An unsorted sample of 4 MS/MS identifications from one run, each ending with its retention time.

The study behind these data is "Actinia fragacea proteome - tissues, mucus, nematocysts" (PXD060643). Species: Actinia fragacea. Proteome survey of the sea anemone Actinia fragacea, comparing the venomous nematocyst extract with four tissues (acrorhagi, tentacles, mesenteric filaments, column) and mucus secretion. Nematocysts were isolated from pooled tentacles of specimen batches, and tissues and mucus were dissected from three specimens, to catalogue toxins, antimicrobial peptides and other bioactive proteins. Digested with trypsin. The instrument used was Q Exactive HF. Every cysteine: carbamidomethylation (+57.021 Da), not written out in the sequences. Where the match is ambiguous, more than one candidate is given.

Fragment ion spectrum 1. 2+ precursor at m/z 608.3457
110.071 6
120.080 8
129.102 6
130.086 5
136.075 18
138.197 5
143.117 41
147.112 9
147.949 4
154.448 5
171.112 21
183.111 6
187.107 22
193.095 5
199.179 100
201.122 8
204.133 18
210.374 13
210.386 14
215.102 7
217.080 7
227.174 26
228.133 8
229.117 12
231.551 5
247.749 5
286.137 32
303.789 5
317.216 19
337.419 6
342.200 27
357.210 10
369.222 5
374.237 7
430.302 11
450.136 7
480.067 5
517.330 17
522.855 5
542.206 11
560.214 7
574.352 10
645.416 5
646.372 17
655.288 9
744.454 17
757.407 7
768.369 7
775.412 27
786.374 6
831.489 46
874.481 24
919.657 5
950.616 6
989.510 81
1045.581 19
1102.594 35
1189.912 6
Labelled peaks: a2 199.179; y9 989.510; LG-CO internal 143.117; y10 1102.594; y7 775.412; b3 342.200; b2 227.174; y8 874.481; y2-NH3 187.107; LG internal 171.112; y3 317.216; y2 204.133; y6 646.372; y5 517.330; LD internal 229.117; y4 430.302; y1 147.112; SL internal 201.122; y7-H2O 757.407; DV internal 215.102; ES internal 217.080; b7-H2O 768.369; y1-H2O 129.102; b7 786.374; SL-H2O internal 183.111; y1-NH3 130.086
Peptide call: ILDVEESLLGK
Confidence: 99%
Recorded at 58.3 min

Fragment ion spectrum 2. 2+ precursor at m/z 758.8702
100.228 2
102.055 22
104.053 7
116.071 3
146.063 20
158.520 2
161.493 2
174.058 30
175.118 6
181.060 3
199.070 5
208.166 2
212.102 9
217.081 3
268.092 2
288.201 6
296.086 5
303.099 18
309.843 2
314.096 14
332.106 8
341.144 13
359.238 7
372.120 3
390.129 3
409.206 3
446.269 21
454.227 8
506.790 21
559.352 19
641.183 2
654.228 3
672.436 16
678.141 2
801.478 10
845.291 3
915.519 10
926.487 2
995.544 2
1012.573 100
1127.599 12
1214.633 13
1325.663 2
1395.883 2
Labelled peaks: y9 1012.573; b1 174.058; imm. E 102.055; y9^2 506.790; y4 446.269; a1 146.063; y5 559.352; b2 303.099; y6 672.436; ESD-H2O internal 314.096; y11 1214.633; PNE internal 341.144; y10 1127.599; y8 915.519; y7 801.478; PN internal 212.102; PNEL internal 454.227; ESD internal 332.106; imm. M 104.053; y3 359.238; y1 175.118; y2 288.201; ES-H2O internal 199.070; b3 390.129; b7 845.291; b3-H2O 372.120; ES internal 217.081; y9-NH3 995.544; y12-H2O 1325.663
Peptide call: [Acetyl]-MESDPNELLSALR
Confidence: 99%
Recorded at 75.5 min

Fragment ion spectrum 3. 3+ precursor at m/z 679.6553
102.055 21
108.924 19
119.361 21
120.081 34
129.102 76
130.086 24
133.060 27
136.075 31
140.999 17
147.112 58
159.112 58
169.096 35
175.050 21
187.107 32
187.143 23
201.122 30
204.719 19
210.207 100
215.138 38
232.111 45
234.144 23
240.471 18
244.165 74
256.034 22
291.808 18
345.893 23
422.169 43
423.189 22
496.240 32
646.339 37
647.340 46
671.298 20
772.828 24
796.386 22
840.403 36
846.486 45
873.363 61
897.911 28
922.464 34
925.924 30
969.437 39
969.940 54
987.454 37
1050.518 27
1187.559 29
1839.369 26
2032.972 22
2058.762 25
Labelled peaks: y1-H2O 129.102; a2 159.112; y1 147.112; y18^2 M+1 969.940; y18^2 969.437; b10 987.454; y6 646.339; b2-H2O 169.096; imm. F 120.081; y8 922.464; b2 187.107; imm. Y 136.075; y17^2 925.924; y10 1187.559; y9 1050.518; y1-NH3 130.086; y2 234.144; y14^2 796.386; imm. E 102.055
Peptide call: VSGDSGYIAHQEFPDSLSK
Confidence: 99%
Recorded at 43.2 min

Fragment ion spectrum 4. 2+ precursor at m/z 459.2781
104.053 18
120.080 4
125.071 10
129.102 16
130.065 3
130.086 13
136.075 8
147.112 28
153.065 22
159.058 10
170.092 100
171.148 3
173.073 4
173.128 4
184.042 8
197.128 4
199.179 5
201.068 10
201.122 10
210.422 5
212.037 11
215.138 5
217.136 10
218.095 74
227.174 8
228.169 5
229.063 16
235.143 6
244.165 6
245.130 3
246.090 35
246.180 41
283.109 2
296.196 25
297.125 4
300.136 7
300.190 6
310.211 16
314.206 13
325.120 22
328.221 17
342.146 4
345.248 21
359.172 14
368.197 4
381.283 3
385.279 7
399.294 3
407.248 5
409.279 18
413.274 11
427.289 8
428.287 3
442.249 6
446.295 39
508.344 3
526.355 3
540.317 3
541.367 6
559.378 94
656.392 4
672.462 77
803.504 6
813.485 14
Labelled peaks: y5 559.378; y6 672.462; a2 218.095; y2 246.180; y4 446.295; b2 246.090; y1 147.112; LTV-H2O internal 296.196; y3 345.248; imm. M 104.053; y3-NH3 328.221; b2-NH3 229.063; y1-H2O 129.102; b3 359.172; y1-NH3 130.086; LTV internal 314.206; LTVV internal 413.274; TV internal 201.122; MI-CO internal 217.136; IL internal 227.174; ILTV internal 427.289; y7 803.504; TVV internal 300.190; y5-H2O 541.367; y2-H2O 228.169; IL-CO internal 199.179; y4-NH3^2 215.138; TV-CO internal 173.128; b3-NH3 342.146; MI internal 245.130; y4-H2O 428.287
Peptide call: NMILTVVK
Confidence: 99%
Recorded at 40.9 min